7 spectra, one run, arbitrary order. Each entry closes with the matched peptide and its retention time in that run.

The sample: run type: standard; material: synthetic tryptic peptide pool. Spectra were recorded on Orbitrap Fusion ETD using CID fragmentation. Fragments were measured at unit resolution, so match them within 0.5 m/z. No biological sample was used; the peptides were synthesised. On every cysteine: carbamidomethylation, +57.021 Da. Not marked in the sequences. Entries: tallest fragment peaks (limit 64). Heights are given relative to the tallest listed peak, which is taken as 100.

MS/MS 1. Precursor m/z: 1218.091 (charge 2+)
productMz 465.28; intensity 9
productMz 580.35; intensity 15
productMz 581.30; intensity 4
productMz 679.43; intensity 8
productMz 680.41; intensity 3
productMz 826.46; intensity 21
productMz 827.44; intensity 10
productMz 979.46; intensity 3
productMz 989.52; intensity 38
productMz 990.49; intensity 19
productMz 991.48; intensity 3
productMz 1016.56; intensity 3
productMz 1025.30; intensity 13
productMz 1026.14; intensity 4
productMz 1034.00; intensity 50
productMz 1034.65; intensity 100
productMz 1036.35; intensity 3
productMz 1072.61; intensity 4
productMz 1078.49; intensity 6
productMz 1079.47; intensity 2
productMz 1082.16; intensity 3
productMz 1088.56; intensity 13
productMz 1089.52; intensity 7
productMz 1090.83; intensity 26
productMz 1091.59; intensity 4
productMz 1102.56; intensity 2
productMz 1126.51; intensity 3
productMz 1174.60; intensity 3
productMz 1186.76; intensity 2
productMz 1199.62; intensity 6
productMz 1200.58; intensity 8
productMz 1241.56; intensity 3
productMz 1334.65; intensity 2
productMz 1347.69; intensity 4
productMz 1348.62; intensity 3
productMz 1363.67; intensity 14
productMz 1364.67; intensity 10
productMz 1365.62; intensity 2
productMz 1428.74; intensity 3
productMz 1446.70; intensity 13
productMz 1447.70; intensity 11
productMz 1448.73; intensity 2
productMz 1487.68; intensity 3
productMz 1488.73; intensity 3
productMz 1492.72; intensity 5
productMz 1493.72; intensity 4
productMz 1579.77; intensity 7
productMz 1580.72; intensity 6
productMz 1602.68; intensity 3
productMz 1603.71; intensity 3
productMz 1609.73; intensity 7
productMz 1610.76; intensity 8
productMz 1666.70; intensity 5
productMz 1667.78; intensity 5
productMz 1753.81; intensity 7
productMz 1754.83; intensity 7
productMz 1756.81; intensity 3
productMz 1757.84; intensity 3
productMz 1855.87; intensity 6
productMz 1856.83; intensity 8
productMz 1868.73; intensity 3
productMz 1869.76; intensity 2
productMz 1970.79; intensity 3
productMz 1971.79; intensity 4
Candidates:
1) ALAIPTDSSSEFQVYFVDFGNK - confident, 99%
Fragment ions: [(465.28, "y4"), (580.35, "y5"), (679.43, "y6"), (826.46, "y7"), (989.52, "y8"), (1088.56, "y9"), (1363.67, "y11"), (1492.72, "y12"), (1579.77, "y13"), (1666.70, "y14"), (1753.81, "y15"), (1868.73, "y16"), (1034.00, "y18++"), (1090.83, "y19++"), (1072.61, "b11"), (1347.69, "b13"), (1446.70, "b14"), (1609.73, "b15"), (1756.81, "b16"), (1855.87, "b17"), (1199.62, "y10-NH3"), (1428.74, "b14-H2O"), (581.30, "y5 iso1"), (680.41, "y6 iso1"), (827.44, "y7 iso1"), (990.49, "y8 iso1"), (1089.52, "y9 iso1"), (1348.62, "b13 iso1"), (1364.67, "y11 iso1"), (1447.70, "b14 iso1"), (1493.72, "y12 iso1"), (1580.72, "y13 iso1"), (1610.76, "b15 iso1"), (1667.78, "y14 iso1"), (1754.83, "y15 iso1"), (1757.84, "b16 iso1"), (1856.83, "b17 iso1"), (1869.76, "y16 iso1")]
tR = 52.5 min

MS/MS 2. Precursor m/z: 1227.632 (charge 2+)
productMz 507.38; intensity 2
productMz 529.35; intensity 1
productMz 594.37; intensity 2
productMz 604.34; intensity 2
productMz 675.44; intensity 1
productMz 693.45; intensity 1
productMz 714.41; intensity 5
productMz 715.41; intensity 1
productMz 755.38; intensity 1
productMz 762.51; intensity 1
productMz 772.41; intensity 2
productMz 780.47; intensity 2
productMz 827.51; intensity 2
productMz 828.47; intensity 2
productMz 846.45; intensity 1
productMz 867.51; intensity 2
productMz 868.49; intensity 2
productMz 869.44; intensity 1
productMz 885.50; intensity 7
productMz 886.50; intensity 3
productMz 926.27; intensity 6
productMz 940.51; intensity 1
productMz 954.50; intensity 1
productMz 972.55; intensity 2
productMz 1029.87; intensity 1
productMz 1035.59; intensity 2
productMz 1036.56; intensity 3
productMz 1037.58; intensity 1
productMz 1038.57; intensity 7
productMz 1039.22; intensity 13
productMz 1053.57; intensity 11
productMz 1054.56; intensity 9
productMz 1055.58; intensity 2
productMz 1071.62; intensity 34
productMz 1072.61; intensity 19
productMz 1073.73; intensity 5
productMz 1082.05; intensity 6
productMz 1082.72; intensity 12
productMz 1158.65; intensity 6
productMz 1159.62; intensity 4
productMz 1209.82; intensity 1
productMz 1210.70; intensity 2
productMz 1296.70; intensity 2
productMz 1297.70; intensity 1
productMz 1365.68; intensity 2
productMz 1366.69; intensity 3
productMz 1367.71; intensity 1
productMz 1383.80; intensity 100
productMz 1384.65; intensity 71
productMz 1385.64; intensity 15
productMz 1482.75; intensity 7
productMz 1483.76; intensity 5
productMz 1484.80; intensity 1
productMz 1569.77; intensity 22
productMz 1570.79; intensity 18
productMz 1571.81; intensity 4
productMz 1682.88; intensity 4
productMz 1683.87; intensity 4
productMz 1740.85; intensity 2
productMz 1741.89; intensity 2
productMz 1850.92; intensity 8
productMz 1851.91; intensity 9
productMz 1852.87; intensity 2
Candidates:
1) YQSPQPAISVPQSPFLGQQEPR - fairly confident, 90%
Fragment ions: [(529.35, "y4"), (714.41, "y6"), (827.51, "y7"), (1158.65, "y10"), (1383.80, "y12"), (1482.75, "y13"), (1569.77, "y14"), (1682.88, "y15"), (1850.92, "y17"), (926.27, "y17++"), (1038.57, "y19++"), (1082.05, "y20++"), (604.34, "b5"), (885.50, "b8"), (867.51, "b8-H2O"), (1053.57, "b10-H2O or y9-H2O"), (1071.62, "y9 or b10"), (715.41, "y6 iso1"), (886.50, "b8 iso1"), (1159.62, "y10 iso1"), (1384.65, "y12 iso1"), (1483.76, "y13 iso1"), (1570.79, "y14 iso1"), (1683.87, "y15 iso1"), (1851.91, "y17 iso1")]
tR = 41.4 min

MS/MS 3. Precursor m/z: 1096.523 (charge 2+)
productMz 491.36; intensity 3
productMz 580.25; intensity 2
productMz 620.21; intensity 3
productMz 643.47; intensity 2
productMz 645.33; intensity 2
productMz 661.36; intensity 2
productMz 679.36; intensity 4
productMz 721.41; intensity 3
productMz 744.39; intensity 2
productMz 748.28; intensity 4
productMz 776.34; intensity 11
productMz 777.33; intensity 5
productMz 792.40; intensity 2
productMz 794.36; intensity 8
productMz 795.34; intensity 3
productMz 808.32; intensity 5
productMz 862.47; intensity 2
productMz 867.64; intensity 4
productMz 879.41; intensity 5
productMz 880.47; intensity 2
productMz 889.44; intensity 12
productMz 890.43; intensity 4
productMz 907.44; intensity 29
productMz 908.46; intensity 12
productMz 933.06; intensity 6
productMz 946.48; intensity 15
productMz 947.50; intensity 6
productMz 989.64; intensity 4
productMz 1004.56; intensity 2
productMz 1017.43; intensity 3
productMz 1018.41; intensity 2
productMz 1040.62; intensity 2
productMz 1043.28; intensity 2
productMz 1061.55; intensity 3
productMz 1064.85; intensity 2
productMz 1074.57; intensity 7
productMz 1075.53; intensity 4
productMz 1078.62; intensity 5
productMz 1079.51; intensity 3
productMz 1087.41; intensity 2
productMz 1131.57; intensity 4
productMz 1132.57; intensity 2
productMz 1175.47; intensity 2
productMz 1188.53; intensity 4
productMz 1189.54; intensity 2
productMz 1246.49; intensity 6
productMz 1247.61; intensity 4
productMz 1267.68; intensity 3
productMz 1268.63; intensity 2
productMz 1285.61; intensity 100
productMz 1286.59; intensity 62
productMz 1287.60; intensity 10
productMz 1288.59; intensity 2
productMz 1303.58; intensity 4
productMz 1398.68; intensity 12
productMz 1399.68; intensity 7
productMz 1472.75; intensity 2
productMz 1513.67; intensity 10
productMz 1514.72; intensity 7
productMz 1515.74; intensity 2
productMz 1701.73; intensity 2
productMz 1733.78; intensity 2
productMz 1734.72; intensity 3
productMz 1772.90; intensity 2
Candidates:
1) VDIMGYDLPGGGAGPATEACLK - confident, 99%
Fragment ions: [(491.36, "y4"), (620.21, "y5"), (721.41, "y6"), (792.40, "y7"), (946.48, "y9"), (1017.43, "y10"), (1074.57, "y11"), (1131.57, "y12"), (1188.53, "y13"), (1285.61, "y14"), (643.47, "y14++"), (1398.68, "y15"), (1513.67, "y16"), (1733.78, "y18"), (867.64, "y18++"), (933.06, "y19++"), (989.64, "y20++"), (679.36, "b6"), (794.36, "b7"), (907.44, "b8"), (1004.56, "b9"), (1061.55, "b10"), (1175.47, "b12"), (1246.49, "b13"), (1303.58, "b14"), (1701.73, "b18"), (1772.90, "b19"), (1267.68, "y14-H2O"), (661.36, "b6-H2O"), (776.34, "b7-H2O"), (879.41, "a8"), (889.44, "y8 or b8-H2O"), (795.34, "b7 iso1"), (908.46, "b8 iso1"), (947.50, "y9 iso1"), (1018.41, "y10 iso1"), (1075.53, "y11 iso1"), (1132.57, "y12 iso1"), (1189.54, "y13 iso1"), (1247.61, "b13 iso1"), (1286.59, "y14 iso1"), (1399.68, "y15 iso1"), (1514.72, "y16 iso1"), (1734.72, "y18 iso1")]
tR = 45.6 min

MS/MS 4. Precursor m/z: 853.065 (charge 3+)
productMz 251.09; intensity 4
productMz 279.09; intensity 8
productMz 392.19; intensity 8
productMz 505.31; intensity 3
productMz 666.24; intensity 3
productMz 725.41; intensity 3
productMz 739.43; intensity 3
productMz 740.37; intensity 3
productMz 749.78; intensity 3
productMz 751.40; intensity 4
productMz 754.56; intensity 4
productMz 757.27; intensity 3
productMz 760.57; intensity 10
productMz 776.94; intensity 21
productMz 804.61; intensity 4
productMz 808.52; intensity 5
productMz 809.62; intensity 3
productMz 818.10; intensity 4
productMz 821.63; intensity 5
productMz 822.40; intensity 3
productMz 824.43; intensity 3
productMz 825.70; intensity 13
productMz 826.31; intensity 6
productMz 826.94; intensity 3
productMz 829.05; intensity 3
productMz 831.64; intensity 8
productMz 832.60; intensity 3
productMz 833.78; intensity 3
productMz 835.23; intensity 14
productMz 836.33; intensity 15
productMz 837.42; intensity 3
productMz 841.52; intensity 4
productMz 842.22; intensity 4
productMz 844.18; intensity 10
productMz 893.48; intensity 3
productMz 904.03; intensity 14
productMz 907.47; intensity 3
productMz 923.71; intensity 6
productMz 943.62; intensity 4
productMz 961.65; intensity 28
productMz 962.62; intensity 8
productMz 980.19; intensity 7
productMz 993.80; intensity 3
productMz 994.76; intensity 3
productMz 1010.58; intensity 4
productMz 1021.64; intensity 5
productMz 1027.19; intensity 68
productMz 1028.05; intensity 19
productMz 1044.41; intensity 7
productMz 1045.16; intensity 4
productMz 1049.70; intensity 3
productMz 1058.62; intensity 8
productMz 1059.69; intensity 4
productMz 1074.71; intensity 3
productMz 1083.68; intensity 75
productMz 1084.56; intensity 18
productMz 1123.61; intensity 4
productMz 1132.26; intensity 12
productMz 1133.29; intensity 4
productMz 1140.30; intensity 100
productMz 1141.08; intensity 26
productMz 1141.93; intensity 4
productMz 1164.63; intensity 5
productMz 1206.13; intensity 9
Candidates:
1) FMILMDGVHPEM(+15.99)DTCIIVEYK - confident, 99%
Fragment ions: [(757.27, "y12++"), (825.70, "y13++"), (904.03, "y15++"), (961.65, "y16++"), (1027.19, "y17++"), (1083.68, "y18++"), (760.57, "y19+++"), (279.09, "b2"), (392.19, "b3"), (505.31, "b4"), (751.40, "b6"), (1044.41, "b9"), (1010.58, "b17++"), (1206.13, "b20++"), (251.09, "a2"), (1140.30, "y9 or y19++")]
tR = 47.2 min

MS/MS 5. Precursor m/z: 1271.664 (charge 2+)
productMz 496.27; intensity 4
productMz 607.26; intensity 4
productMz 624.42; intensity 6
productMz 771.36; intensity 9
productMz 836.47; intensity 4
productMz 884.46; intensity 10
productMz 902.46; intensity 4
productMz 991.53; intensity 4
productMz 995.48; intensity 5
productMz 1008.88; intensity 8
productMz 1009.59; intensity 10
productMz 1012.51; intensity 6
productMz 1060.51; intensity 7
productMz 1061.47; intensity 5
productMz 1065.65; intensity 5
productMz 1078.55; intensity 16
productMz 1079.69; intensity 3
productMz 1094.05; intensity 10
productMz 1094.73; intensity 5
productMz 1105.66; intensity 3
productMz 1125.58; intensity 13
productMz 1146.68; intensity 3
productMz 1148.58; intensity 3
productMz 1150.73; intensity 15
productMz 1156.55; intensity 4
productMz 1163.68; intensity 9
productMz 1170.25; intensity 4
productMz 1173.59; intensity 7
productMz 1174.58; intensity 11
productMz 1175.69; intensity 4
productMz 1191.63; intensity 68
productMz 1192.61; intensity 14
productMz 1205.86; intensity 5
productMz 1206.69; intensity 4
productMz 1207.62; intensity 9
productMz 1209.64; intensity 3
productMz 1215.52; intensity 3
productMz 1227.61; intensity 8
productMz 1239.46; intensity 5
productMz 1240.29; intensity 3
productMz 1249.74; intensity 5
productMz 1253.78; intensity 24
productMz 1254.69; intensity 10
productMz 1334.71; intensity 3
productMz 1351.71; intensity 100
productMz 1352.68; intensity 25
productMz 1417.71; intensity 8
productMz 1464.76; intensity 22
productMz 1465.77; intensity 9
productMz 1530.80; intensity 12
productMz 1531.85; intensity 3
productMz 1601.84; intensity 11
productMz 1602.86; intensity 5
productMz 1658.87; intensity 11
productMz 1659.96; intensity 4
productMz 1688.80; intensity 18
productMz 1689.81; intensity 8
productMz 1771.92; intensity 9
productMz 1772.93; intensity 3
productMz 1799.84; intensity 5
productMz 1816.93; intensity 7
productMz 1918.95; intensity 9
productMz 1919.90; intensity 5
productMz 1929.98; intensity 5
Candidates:
1) NQLGLSLQSHLPELQLFQYEGK - confident, 99%
Fragment ions: [(496.27, "y4"), (624.42, "y5"), (771.36, "y6"), (884.46, "y7"), (1012.51, "y8"), (1125.58, "y9"), (1351.71, "y11"), (1464.76, "y12"), (1601.84, "y13"), (1688.80, "y14"), (1816.93, "y15"), (1929.98, "y16"), (1008.88, "y17++"), (1065.65, "y18++"), (1094.05, "y19++"), (1150.73, "y20++"), (1078.55, "b10"), (1191.63, "b11"), (1417.71, "b13"), (1530.80, "b14"), (1658.87, "b15"), (1771.92, "b16"), (1918.95, "b17"), (1105.66, "b19++"), (607.26, "y5-NH3"), (995.48, "y8-NH3"), (1334.71, "y11-NH3"), (1799.84, "y15-NH3"), (836.47, "b8-H2O"), (1060.51, "b10-H2O"), (1173.59, "b11-H2O"), (1174.58, "b11-NH3"), (1163.68, "a11"), (1079.69, "b10 iso1"), (1175.69, "b11-NH3 iso1"), (1192.61, "b11 iso1"), (1352.68, "y11 iso1"), (1465.77, "y12 iso1"), (1531.85, "b14 iso1"), (1602.86, "y13 iso1"), (1659.96, "b15 iso1"), (1689.81, "y14 iso1"), (1772.93, "b16 iso1"), (1919.90, "b17 iso1")]
tR = 49.9 min

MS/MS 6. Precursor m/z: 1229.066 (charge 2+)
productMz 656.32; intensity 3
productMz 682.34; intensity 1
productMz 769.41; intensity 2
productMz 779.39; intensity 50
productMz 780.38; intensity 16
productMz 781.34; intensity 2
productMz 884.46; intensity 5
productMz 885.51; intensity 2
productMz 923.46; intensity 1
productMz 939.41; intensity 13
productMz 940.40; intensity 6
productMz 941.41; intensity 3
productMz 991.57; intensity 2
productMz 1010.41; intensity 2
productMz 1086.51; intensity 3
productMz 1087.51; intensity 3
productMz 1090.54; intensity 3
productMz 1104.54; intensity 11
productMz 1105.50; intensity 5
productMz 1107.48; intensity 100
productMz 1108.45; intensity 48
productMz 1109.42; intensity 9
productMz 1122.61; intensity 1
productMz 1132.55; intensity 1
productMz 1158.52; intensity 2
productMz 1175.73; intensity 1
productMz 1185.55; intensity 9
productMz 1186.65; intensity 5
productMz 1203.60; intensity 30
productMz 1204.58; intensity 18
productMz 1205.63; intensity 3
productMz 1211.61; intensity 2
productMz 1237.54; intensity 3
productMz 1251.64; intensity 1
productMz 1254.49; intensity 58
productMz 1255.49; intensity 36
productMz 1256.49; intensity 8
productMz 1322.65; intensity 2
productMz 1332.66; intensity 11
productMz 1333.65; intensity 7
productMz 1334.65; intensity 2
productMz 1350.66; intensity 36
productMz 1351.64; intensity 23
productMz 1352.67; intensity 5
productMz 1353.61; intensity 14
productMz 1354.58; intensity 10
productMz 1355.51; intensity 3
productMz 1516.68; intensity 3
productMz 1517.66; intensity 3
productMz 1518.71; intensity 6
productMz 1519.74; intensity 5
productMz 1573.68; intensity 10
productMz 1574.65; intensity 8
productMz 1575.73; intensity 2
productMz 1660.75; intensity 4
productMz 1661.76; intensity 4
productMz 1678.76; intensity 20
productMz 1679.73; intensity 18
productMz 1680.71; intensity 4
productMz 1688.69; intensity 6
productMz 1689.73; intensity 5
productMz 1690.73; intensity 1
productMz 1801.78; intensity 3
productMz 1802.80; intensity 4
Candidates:
1) AALGDEVLDGYVFPACPPCSYR - confident, 99%
Fragment ions: [(682.34, "y5"), (779.39, "y6"), (939.41, "y7"), (1010.41, "y8"), (1107.48, "y9"), (1254.49, "y10"), (1353.61, "y11"), (1516.68, "y12"), (1573.68, "y13"), (1688.69, "y14"), (1801.78, "y15"), (656.32, "b7"), (769.41, "b8"), (884.46, "b9"), (1104.54, "b11"), (1203.60, "b12"), (1350.66, "b13"), (1518.71, "b15"), (1678.76, "b16"), (1090.54, "y9-NH3"), (1237.54, "y10-NH3"), (923.46, "b10-H2O"), (1086.51, "b11-H2O"), (1185.55, "b12-H2O"), (1332.66, "b13-H2O"), (1660.75, "b16-H2O"), (780.38, "y6 iso1"), (885.51, "b9 iso1"), (940.40, "y7 iso1"), (1105.50, "b11 iso1"), (1108.45, "y9 iso1"), (1186.65, "b12-H2O iso1"), (1204.58, "b12 iso1"), (1255.49, "y10 iso1"), (1351.64, "b13 iso1"), (1354.58, "y11 iso1"), (1517.66, "y12 iso1"), (1519.74, "b15 iso1"), (1574.65, "y13 iso1"), (1679.73, "b16 iso1"), (1689.73, "y14 iso1"), (1802.80, "y15 iso1")]
tR = 47.4 min

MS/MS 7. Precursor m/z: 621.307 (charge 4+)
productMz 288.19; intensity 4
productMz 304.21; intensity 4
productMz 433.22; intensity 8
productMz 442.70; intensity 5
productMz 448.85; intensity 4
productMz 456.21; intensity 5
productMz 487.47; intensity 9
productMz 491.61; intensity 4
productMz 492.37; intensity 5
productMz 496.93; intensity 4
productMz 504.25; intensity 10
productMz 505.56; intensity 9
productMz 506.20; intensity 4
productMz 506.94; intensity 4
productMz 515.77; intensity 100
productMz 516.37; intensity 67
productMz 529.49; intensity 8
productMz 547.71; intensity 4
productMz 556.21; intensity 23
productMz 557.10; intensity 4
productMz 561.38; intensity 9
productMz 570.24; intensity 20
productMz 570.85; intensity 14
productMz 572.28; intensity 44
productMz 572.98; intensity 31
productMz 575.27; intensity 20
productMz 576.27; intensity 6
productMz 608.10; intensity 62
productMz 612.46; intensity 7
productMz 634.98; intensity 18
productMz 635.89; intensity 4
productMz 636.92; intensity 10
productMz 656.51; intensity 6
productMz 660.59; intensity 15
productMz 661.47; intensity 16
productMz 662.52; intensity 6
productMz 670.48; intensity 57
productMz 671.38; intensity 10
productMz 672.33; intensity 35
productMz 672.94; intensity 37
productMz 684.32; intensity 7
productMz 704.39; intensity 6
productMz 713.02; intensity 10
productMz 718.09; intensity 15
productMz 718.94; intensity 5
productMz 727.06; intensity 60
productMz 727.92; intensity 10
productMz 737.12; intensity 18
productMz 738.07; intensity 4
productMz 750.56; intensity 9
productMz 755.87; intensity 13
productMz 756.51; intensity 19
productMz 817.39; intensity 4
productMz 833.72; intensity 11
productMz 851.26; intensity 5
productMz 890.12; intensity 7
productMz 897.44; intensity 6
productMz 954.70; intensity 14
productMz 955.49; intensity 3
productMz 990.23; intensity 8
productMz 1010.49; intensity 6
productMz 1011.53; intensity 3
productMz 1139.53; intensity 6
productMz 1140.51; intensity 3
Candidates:
1) SELEHSVDLEEALGRLEAAEER - confident, 99%
Fragment ions: [(304.21, "y2"), (433.22, "y3"), (504.25, "y4"), (575.27, "y5"), (288.19, "y5++"), (704.39, "y6"), (817.39, "y7"), (487.47, "y8++"), (515.77, "y9++"), (572.28, "y10++"), (608.10, "y11++"), (672.33, "y12++"), (737.12, "y13++"), (529.49, "y14+++"), (851.26, "y15++"), (897.44, "b8"), (1010.49, "b9"), (1139.53, "b10"), (570.24, "b10++"), (634.98, "b11++"), (670.48, "b12++"), (727.06, "b13++"), (833.72, "b15++"), (556.21, "b15+++"), (890.12, "b16++"), (954.70, "b17++"), (636.92, "b17+++"), (990.23, "b18++"), (660.59, "b18+++"), (661.47, "b12-H2O++"), (718.09, "b13-H2O++"), (576.27, "y5 iso1"), (1011.53, "b9 iso1"), (1140.51, "b10 iso1")]
tR = 45.1 min